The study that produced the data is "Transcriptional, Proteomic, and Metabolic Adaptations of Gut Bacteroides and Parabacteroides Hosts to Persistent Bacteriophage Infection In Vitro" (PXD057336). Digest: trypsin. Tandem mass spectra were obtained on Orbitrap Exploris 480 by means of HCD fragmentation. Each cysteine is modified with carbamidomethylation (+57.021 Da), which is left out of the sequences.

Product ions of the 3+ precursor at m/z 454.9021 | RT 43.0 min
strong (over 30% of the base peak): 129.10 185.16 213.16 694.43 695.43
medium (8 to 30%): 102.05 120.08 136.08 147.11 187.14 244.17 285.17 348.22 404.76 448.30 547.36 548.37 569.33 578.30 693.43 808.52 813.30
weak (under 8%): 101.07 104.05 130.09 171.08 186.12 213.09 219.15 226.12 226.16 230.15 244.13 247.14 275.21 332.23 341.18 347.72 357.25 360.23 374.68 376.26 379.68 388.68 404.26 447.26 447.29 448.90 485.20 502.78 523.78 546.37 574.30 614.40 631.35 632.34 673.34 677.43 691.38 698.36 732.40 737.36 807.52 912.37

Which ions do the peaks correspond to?
- y1 +K, 147.11
- y2 +P, 244.17
- y3 +L, 357.25
- y5 +PD, 569.33
- y5++, 285.17
- y6 +Y, 732.40
- y9++ +ADK, 523.78
- y10++ +T, 574.30
- y1-H2O, 129.10
- y1-NH3, 130.09
- y2-H2O, 226.16
- b5-H2O, 485.20
- b7-H2O++, 388.68
- a1, 101.07
- p-H2O+++, 448.90
- immonium Y, 136.08

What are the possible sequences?
QSTADKYPDLPK 99%